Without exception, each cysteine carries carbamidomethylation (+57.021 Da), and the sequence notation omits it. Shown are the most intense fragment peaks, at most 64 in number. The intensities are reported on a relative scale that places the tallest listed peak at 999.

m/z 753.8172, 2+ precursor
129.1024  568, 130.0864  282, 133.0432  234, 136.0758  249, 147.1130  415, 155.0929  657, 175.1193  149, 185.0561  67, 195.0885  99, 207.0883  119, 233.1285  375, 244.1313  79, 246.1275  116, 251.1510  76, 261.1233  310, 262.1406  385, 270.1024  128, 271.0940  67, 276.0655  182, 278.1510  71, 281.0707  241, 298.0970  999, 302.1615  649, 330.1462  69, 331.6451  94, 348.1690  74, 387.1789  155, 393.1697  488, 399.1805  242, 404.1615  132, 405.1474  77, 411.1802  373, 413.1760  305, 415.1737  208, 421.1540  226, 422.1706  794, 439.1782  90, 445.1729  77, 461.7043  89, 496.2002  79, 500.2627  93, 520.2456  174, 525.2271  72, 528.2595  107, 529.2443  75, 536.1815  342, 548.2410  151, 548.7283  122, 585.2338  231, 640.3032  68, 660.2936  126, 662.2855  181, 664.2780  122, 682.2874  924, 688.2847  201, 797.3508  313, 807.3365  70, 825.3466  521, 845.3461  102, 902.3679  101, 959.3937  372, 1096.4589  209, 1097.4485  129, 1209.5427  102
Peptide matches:
1. HCLHGGYPYCDK (firm)
Elemental formula: C65H91N19O19S2
Calculated mass: 1505.6180 Da
Precursor error: +1.2 ppm
Explained intensity: 75%
Bonds covered: 10 of 11
Annotation:
| m/z | ion |
|---|---|
| 129.1024 | y1-H2O |
| 130.0864 | y1-NH3 |
| 133.0432 | imm. C(cam) |
| 136.0758 | imm. Y |
| 147.1130 | y1 |
| 195.0885 | internal HG |
| 233.1285 | internal YP-CO |
| 244.1313 | y2-H2O |
| 251.1510 | internal LH |
| 261.1233 | internal YP |
| 262.1406 | y2 |
| 270.1024 | a2 |
| 276.0655 | internal CD |
| 298.0970 | b2 |
| 331.6451 | b6++ |
| 393.1697 | b3-H2O |
| 404.1615 | y3-H2O |
| 405.1474 | y3-NH3 |
| 411.1802 | b3 |
| 413.1760 | b7++ |
| 415.1737 | internal HGGY |
| 421.1540 | internal PYC |
| 422.1706 | y3 |
| 461.7043 | b8++ |
| 520.2456 | a4 |
| 536.1815 | internal PYCD |
| 548.2410 | b4 |
| 548.7283 | y9++ |
| 585.2338 | y4 |
| 662.2855 | b6 |
| 664.2780 | y5-H2O |
| 682.2874 | y5 |
| 797.3508 | a7 |
| 807.3365 | b7-H2O |
| 825.3466 | b7 |
| 845.3461 | y6 |
| 902.3679 | y7 |
| 959.3937 | y8 |
| 1096.4589 | y9 |
| 1209.5427 | y10 |

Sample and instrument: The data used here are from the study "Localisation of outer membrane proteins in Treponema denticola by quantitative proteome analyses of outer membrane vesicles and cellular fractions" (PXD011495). Sampled organism(s): Treponema denticola ATCC 35405. Conditions of this sample: strain: ATCC 35405. Digestion of the proteins employed trypsin. The instrument in this experiment was Q Exactive; ions were fragmented by HCD.